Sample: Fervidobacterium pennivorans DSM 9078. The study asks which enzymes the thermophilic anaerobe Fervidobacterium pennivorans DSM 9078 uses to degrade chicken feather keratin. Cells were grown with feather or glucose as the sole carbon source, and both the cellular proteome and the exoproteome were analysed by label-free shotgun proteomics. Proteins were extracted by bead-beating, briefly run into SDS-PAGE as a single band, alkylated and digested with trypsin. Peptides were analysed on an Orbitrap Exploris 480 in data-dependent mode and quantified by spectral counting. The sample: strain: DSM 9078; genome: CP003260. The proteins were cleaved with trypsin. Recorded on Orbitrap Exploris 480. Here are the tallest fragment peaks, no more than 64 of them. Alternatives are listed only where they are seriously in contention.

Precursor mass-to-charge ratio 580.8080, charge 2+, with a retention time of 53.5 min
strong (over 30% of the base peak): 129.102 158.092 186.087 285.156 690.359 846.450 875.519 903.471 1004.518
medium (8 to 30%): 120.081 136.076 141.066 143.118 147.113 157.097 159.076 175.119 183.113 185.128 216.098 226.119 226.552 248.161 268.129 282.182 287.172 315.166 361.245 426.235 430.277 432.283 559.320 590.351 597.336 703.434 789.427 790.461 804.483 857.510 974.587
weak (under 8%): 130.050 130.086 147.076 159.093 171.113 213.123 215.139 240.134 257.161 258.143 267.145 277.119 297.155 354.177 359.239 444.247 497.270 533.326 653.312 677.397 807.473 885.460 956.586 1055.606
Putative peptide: GVTGGVMEAALR
How sure: 99%
Lower-ranked matches: none in contention
Modifications: none | Elemental formula: C48H85N15O16S | Monoisotopic mass: 1159.6019 Da | Precursor error: -0.4 ppm | Explained intensity: 50% | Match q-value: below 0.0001 | Termini: one end was not made by the enzyme | Order not fixed by the main ion series: G1-V2, A10-L11
What each peak is: 129.102 is a2 | 158.092 is y1-NH3 | 690.359 is y6 | 903.471 is y9 | 1004.518 is y10 | 846.450 is y8 | 157.097 is b2 | 559.320 is y5 | 216.098 is int. TGG | 175.119 is y1 | 141.066 is int. TG-H2O | 430.277 is y4 | 287.172 is a4 | 789.427 is y7 | 159.076 is int. TG | 185.128 is int. AL | 315.166 is b4 | 885.460 is y9-H2O | 240.134 is b3-H2O | 258.143 is b3 | 159.093 is y1-NH3 iso1 | 297.155 is b4-H2O | 359.239 is y3 | 354.177 is b5-H2O